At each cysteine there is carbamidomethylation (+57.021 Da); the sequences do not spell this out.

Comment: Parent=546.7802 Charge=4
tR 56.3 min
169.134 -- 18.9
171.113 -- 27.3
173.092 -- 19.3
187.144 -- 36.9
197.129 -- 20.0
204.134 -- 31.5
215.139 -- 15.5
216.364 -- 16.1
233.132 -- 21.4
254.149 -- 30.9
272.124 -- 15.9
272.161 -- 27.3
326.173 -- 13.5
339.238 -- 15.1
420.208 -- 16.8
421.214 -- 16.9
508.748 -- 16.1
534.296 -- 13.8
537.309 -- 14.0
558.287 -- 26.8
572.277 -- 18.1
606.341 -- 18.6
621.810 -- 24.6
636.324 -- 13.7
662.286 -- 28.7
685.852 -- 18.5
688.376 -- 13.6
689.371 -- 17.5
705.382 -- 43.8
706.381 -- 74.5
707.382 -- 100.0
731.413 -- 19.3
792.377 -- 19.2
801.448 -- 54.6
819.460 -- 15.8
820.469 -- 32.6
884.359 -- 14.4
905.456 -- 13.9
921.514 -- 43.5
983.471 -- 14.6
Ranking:
1) KTAEAGLDGVVCSAHEVEAIK: tentative
Annotation:
558.287	b6
621.810	y11++
572.277	y10++
688.376	y6

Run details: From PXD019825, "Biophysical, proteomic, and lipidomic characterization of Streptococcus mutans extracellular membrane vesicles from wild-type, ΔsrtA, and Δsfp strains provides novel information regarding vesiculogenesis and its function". Source species: Streptococcus mutans serotype C. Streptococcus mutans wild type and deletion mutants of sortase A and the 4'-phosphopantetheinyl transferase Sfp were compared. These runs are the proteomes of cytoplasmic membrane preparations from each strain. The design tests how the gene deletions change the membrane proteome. Conditions of this sample: material: cytoplasmic membrane; medium: Terleckyj defined medium; genotype: srtA deletion. The sample was digested using trypsin. The instrument was Q Exactive HF.